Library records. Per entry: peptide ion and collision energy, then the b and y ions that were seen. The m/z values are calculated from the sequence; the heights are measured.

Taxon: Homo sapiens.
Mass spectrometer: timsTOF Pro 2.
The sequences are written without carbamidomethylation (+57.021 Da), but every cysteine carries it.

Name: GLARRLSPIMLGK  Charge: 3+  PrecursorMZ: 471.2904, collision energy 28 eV
(317.218,3250) y3
(377.738,4438) b7 2+
(482.806,4780) b9 2+
(507.810,2281) y9 2+
(548.326,10000) b10 2+
(561.343,3032) y5
(604.868,9404) b11 2+
(633.379,10000) b12 2+
(658.396,1907) y6
(667.436,2720) b6
(851.521,3032) b8
(964.605,1594) b9
(1095.646,1719) b10

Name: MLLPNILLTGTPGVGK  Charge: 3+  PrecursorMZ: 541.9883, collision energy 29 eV
(360.224,4889) y4
(558.325,3927) y6
(569.312,7037) b5
(585.348,7483) y12 2+
(615.346,10000) y7
(682.396,3333) b6
(716.394,6739) y8
(795.480,1778) b7
(829.478,5109) y9

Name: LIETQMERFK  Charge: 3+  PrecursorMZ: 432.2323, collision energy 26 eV
(294.181,6030) y2
(419.716,10000) y6 2+
(450.282,4814) y3
(470.239,8306) y7 2+
(534.761,6611) y8 2+
(579.325,4233) y4
(591.303,7036) y9 2+
(710.365,8306) y5
(838.424,1376) y6
(939.472,3440) y7
(1068.514,3545) y8

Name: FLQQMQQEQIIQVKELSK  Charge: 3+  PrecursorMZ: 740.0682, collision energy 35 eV
(261.160,4185) b2
(347.229,5566) y3
(389.218,3865) b3
(416.250,6099) y7 2+
(476.271,2944) y4
(517.277,3157) b4
(529.334,4893) y9 2+
(604.366,10000) y5
(648.317,4963) b5
(657.885,4680) y11 2+
(703.435,1595) y6
(721.914,7305) y12 2+
(776.376,3403) b6
(785.944,3157) y13 2+
(831.493,3582) y7
(851.464,7129) y14 2+
(904.435,2269) b7
(915.493,3652) y15 2+
(944.578,3120) y8
(979.522,7378) y16 2+
(1033.477,1560) b8
(1036.064,2234) y17 2+
(1036.546,1631) b17 2+
(1057.662,2979) y9
(1161.536,2092) b9
(1185.720,1809) y10
(1274.620,1702) b10
(1387.704,2092) b11
(1442.821,1772) y12

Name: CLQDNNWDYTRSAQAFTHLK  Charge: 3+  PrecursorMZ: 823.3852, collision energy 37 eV
(274.122,8135) b2
(402.181,7290) b3
(517.208,4492) b4
(645.372,7710) y5
(711.878,9917) y12 2+
(716.409,8052) y6
(769.392,6694) y13 2+
(862.431,6187) y14 2+
(1033.988,10000) y17 2+
(1098.017,6016) y18 2+
(1104.979,6187) b18 2+
(1161.521,5591) b19 2+

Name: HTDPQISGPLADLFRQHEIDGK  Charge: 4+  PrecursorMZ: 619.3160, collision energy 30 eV
(290.130,6733) b5 2+
(319.161,3818) y3
(346.672,10000) b6 2+
(354.141,5630) b3
(432.245,4673) y4
(451.194,3618) b4
(467.225,1458) b9 2+
(579.252,7339) b5
(621.833,1306) y10 2+
(679.347,6079) y11 2+
(692.336,3567) b6
(698.347,3315) y6
(714.865,7188) y12 2+
(746.875,8193) b14 2+
(771.407,5830) y13 2+
(779.368,4170) b7
(819.934,3918) y14 2+
(836.390,1709) b8
(848.444,6030) y15 2+
(891.960,7036) y16 2+
(948.502,4773) y17 2+
(1129.575,6382) y9